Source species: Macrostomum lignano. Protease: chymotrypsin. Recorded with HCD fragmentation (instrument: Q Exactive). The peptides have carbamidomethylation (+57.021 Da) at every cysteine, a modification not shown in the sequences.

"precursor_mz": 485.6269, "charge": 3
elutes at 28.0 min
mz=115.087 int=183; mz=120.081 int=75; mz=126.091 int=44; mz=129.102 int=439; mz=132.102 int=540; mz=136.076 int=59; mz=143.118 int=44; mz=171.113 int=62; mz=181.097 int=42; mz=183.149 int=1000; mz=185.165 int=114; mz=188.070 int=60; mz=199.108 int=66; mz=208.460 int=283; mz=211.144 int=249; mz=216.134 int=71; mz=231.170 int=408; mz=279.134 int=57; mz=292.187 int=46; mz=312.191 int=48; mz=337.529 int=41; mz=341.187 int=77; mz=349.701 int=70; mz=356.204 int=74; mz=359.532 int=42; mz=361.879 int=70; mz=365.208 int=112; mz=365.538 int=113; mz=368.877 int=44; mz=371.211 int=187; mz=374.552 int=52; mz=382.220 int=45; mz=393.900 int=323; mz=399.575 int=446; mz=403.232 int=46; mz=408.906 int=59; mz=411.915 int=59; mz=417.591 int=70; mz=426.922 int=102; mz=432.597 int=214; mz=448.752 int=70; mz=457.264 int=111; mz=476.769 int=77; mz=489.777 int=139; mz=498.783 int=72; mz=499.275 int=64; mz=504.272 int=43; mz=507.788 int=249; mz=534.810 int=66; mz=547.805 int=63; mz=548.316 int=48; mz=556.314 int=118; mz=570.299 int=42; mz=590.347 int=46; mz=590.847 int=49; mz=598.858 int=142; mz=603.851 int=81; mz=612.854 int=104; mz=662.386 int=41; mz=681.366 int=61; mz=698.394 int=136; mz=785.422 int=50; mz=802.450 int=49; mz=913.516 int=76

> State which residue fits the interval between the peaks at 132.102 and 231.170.
Peak-to-peak difference 99.068; matches valine (V), residue mass 99.068.

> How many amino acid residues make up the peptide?
Length: 13 residues.

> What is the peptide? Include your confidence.
KNRLADSKTPIVL (very high, 99%)

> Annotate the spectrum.
132.102: y1, 231.170: y2, 292.187: b5(2+), 312.191: TPI internal, 341.187: b6-17(2+), 349.701: b6(2+), 382.220: b3-17, 448.752: b8-17(2+), 457.264: b8(2+), 498.783: b9-18(2+), 499.275: b9-17(2+), 507.788: b9(2+), 547.805: b10-17(2+), 556.314: b10(2+), 603.851: b11-18(2+), 612.854: b11(2+), 662.386: b12(2+), 681.366: b6-17, 698.394: b6, 785.422: b7, 913.516: b8

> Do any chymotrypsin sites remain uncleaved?
Missed cleavages: 1; C-terminal to L4.

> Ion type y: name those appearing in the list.
y1 and y2.

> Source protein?
VWFD domain-containing protein (A0A1I8H5S9), residues 2241 to 2253; number of other genes with the same peptide: 3.

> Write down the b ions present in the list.
b5, b6, b7, b8, b9, b10, b11 and b12.